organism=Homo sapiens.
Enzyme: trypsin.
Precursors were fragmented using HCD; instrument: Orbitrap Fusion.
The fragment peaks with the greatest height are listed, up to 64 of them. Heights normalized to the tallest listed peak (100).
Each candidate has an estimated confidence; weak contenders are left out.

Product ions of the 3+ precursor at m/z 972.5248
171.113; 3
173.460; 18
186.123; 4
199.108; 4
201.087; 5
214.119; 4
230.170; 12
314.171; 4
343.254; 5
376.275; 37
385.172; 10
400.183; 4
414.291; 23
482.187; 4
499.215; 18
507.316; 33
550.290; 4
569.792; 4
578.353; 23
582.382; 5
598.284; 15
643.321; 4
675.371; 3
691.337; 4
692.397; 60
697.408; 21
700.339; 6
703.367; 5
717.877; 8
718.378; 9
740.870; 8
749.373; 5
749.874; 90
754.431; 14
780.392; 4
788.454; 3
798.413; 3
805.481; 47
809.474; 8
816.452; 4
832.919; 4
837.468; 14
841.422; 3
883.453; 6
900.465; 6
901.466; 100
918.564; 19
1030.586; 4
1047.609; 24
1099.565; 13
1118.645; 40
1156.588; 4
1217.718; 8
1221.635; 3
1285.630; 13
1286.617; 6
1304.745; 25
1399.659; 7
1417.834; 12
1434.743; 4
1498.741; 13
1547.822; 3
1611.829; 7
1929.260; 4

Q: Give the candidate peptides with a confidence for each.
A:
#1 (tmt)-LAPAN(deam)GM(ox)PTGENVISVAELINAMK(tmt)	0.99

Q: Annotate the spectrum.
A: 376.28 y1 +K(tmt) | 507.32 y2 +M | 578.35 y3 +A | 692.40 y4 +N | 805.48 y5 +I | 918.56 y6 +L | 1047.61 y7 +E | 1118.65 y8 +A | 1217.72 y9 +V | 1304.75 y10 +S | 1417.83 y11 +I | 343.25 b1 +(tmt)-L | 414.29 b2 +A | 582.38 b4 +PA | 697.41 b5 +N(deam) | 754.43 b6 +G | 901.47 b7 +M(ox) | 1099.57 b9 +PT | 1156.59 b10 +G | 1285.63 b11 +E | 1498.74 b13 +NV | 1611.83 b14 +I | 675.37 y4-NH3 | 788.45 y5-NH3 | 1030.59 y7-NH3 | 837.47 b7-CH4SO | 883.45 b7-H2O | 1221.64 b11-CH4SO | 1434.74 b13-CH4SO | 1547.82 b14-CH4SO | 171.11 int. VA | 186.12 int. NV-CO | 199.11 int. PT | 201.09 int. AE | 214.12 int. NV | 314.17 int. AEL | 385.17 int. PTGE | 400.18 int. GENV | 499.22 int. PTGEN | 598.28 int. PTGENV | 230.17 cleaved tag

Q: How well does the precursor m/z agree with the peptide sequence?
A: -0.8 ppm, based on a calculated m/z of 972.5256.

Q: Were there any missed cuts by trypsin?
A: It has none.

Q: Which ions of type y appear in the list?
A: y1, y2, y3, y4, y5, y6, y7, y8, y9, y10 and y11.